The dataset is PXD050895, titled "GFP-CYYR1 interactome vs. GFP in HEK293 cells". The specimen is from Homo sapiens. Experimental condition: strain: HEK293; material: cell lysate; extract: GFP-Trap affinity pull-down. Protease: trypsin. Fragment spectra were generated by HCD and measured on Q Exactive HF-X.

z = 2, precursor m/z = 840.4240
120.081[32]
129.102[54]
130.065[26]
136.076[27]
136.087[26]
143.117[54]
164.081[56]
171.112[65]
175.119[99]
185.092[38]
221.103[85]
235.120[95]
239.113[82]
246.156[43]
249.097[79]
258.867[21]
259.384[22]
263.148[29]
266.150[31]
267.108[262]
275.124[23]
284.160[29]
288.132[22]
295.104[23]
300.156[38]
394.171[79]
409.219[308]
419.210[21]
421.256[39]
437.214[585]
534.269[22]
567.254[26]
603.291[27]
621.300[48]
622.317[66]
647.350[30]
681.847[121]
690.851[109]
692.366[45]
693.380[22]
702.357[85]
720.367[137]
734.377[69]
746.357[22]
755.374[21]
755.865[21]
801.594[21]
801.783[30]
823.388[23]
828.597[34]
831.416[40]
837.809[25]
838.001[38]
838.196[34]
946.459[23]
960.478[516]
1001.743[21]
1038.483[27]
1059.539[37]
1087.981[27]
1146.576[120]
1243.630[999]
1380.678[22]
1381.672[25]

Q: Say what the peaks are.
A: 120.081 = imm(F) | 143.117 = a(2) | 171.112 = b(2) | 175.119 = y(1) | 185.092 = int. PS | 235.120 = int. HP | 239.113 = int. EH-CO | 249.097 = int. EH-H2O | 266.150 = int. PSV-H2O | 267.108 = int. EH | 284.160 = int. PSV | 300.156 = b(3) | 409.219 = b(8)(2+) | 419.210 = b(4)-H2O | 421.256 = y(3) | 437.214 = b(4) | 534.269 = b(5) | 603.291 = b(6)-H2O | 621.300 = b(6) | 622.317 = y(11)(2+) | 647.350 = y(5) | 681.847 = y(12)-H2O(2+) | 690.851 = y(12)(2+) | 702.357 = b(7)-H2O | 720.367 = b(7) | 734.377 = y(6) | 746.357 = y(13)-H2O(2+) | 755.374 = y(13)(2+) | 831.416 = precursor-H2O(2+) | 946.459 = b(9) | 960.478 = y(8) | 1059.539 = y(9) | 1146.576 = y(10) | 1243.630 = y(11) | 1380.678 = y(12) | 1381.672 = y(12) isotope

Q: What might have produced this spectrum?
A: AVEHPSVPESPEFVR - 99%

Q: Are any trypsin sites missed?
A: The peptide contains none.

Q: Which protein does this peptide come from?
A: StAR-related lipid transfer protein 7, mitochondrial (STARD7, Q9NQZ5), residues 249 to 263.

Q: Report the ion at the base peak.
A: m/z 1243.630 = y(11); the last 11 residues (PSVPESPEFVR), charge 1+.

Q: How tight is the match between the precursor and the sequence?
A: The error is +1.2 ppm relative to the theoretical m/z of 840.4230.